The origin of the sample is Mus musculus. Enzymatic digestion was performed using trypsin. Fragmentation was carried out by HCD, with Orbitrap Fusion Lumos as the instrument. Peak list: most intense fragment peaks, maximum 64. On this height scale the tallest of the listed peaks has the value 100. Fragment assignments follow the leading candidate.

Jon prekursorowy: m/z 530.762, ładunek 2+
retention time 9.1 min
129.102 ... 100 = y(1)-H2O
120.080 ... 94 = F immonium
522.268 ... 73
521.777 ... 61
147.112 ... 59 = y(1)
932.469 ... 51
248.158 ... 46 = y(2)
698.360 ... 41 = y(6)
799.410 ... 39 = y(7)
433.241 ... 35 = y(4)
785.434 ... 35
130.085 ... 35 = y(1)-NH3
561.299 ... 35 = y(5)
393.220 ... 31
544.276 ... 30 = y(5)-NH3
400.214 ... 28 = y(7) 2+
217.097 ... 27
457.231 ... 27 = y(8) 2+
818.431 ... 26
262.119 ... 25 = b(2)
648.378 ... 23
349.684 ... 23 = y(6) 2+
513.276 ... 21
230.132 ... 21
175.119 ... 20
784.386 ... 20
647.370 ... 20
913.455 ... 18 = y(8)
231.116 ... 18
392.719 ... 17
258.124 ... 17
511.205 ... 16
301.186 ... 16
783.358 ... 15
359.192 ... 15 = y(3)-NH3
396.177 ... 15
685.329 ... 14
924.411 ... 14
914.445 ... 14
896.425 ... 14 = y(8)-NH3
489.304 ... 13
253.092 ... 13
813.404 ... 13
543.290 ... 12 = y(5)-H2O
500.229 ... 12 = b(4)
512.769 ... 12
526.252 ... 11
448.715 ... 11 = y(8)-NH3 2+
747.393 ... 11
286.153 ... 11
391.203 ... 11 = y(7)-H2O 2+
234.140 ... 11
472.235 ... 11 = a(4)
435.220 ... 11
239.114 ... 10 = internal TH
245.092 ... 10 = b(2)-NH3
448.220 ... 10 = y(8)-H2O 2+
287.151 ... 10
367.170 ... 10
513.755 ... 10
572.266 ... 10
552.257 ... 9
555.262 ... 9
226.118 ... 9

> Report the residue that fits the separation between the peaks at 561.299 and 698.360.
The step is 137.061; histidine (H) has residue mass 137.059 and matches it.

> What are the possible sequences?
FNTHQGQTK
Confidence in the match: 0.99
Likely also present: KNAEELQTK/2 at m/z 530.79, with y(4) 489.304, b(5) 572.266, y(6) 747.393, y(7) 818.431, y(8) 932.469